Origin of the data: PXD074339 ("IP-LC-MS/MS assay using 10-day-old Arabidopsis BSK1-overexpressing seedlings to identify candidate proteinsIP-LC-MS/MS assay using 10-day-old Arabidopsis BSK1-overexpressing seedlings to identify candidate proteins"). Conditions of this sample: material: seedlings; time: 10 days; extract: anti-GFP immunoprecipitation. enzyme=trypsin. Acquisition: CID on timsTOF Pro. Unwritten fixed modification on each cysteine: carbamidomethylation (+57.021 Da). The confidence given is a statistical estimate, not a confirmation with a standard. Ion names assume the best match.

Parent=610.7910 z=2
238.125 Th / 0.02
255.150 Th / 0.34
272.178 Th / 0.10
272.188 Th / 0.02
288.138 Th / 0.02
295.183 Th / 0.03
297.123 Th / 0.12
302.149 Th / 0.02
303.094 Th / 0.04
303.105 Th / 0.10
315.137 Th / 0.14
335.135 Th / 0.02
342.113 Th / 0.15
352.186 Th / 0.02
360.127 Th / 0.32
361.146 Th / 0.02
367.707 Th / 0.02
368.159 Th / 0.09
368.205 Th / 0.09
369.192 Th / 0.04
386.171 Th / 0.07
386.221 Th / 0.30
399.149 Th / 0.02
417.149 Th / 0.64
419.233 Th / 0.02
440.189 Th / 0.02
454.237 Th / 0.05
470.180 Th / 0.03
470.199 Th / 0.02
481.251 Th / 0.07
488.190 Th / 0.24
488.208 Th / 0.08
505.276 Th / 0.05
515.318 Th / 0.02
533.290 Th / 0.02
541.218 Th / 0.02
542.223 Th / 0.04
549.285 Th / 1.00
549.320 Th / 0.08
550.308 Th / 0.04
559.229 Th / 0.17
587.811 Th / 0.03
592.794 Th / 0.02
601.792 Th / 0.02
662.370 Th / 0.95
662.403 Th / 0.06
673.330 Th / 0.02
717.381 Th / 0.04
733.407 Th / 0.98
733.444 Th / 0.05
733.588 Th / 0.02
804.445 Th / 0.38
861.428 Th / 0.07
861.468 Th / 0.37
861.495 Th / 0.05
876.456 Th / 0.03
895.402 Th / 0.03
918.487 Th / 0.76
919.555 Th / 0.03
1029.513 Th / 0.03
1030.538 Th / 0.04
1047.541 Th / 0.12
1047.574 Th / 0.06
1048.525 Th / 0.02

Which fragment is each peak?
255.15 [y2-NH3] | 272.18 [y2] | 303.11 [b2] | 342.11 [b3-H2O] | 360.13 [b3] | 369.19 [y3-NH3] | 386.22 [y3] | 417.15 [b4] | 419.23 [internal-AALY] | 470.18 [b5-H2O] | 488.19 [b5] | 541.22 [b6-H2O] | 549.29 [y4] | 559.23 [b6] | 601.79 [precursor-H2O++] | 662.37 [y5] | 733.41 [y6] | 804.45 [y7] | 861.47 [y8] | 918.49 [y9] | 1029.51 [y10-H2O] | 1047.54 [y10]

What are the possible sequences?
(ac)-MEGGAALYNPR, probability 99%